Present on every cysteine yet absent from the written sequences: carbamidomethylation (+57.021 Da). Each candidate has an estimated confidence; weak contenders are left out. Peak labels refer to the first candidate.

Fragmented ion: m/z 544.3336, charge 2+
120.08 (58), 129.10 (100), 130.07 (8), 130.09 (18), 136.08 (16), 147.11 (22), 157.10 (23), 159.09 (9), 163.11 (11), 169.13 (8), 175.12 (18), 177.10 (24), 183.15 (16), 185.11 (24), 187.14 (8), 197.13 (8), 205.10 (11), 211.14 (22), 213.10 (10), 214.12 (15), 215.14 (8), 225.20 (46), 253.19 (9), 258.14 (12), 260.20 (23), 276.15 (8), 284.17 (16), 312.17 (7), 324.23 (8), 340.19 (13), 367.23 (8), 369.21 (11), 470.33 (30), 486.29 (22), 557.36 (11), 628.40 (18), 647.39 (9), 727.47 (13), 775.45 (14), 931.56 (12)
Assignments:
- 147.11: y(1)
- 260.20: y(2)
- 470.33: y(4)
- 557.36: y(5)
- 628.40: y(6)
- 727.47: y(7)
- 931.56: y(9)
- 157.10: b(2)
- 214.12: b(3)
- 130.09: y(1)-NH3
- 129.10: a(2)
- 177.10: int GF-CO
- 183.15: int PL-CO
- 205.10: int GF
- 211.14: int PL
- 258.14: int VAS
- 324.23: int PLL
- 369.21: int ASPL
- 120.08: imm(F)
Peptide: GVGFVASPLLK - 0.90
Modifications: none
Theoretical neutral mass: 1086.6437 Da
Precursor mass error: +8.2 ppm
Matched intensity: 61%
Cleavages seen: 8 of 10
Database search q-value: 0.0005
From protein: Arylsulfatase B (ARSB, P15848)
Position in protein: 328-338
Measured neutral mass: 1086.653 Da
Order not shown by the fragments: G1-V2, P8-L9

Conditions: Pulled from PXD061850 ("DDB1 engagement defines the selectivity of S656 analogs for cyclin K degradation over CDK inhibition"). Sample source (organism): Homo sapiens. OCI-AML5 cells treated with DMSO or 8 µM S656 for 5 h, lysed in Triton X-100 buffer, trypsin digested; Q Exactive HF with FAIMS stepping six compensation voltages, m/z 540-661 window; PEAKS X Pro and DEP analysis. Recorded for this sample: strain: OCI-AML5; material: cells. Proteins were subjected to digestion with trypsin. The fragmentation method was HCD, and the measurements were made on Q Exactive HF.